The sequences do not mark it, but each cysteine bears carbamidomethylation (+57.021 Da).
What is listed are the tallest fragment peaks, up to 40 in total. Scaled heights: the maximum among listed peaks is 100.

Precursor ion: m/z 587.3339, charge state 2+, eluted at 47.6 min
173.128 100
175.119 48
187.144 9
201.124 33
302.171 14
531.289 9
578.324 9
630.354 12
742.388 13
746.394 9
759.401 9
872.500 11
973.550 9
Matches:
1. SITIDAIRER	90%
Modifications: none | Molecular formula: C49H88N16O17 | Calculated mass: 1172.6513 Da | Error: +1.6 ppm | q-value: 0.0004
Annotated peaks:
173.128 100 a2
175.119 48 y1
187.144 9 n/a
201.124 33 b2
302.171 14 b3
531.289 9 n/a
578.324 9 parent-H2O^2+
630.354 12 n/a
742.388 13 y6-NH3
746.394 9 n/a
759.401 9 y6
872.500 11 y7
973.550 9 y8

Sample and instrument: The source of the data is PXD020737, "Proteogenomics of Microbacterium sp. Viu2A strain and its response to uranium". The sample comes from Microbacterium sp. Proteolytic enzyme: trypsin. Spectrometer: Q Exactive HF.